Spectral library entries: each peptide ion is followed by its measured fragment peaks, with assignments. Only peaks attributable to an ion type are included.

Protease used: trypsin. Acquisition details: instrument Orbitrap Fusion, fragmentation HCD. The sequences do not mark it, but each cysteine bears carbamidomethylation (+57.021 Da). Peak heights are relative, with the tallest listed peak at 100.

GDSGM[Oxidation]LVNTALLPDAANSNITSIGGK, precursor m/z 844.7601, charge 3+
129.102	30	y1-H2O
130.086	9	y1-NH3
147.113	19	y1
185.092	27	internal-PD-CO
198.087	9	internal-NT-H2O
202.082	15	internal-NS
204.134	25	y2
213.087	100	internal-PD
216.098	21	internal-NT
228.134	9	internal-NI
261.156	96	y3
284.124	90	internal-PDA
287.135	15	internal-NTA
292.096	20	internal-SGM[Oxidation]
315.166	9	internal-VNT
355.161	30	internal-PDAA
374.240	28	y4
400.219	11	internal-NTAL
405.180	10	internal-SGM[Oxidation]L
429.211	9	internal-NSNI
461.272	49	y5
464.145	16	b5
469.204	23	internal-PDAAN
513.231	18	b6-CH4SO
556.236	12	internal-PDAANS
562.319	85	y6
577.228	19	b6
612.300	14	b7-CH4SO
658.286	9	b7-H2O
672.841	26	y14++
675.403	25	y7
676.297	13	b7
789.446	40	y8
873.375	13	b9-H2O
876.477	41	y9
891.383	13	b9
944.412	24	b10-H2O
945.405	29	b10-NH3
962.424	23	b10
973.496	13	y10-NH3
990.519	49	y10
1057.501	14	b11-H2O
1058.488	23	b11-NH3
1061.555	32	y11
1075.508	14	b11
1132.594	34	y12
1247.621	20	y13
1327.648	22	y14-NH3
1344.672	75	y14
Confidence in the match: 0.99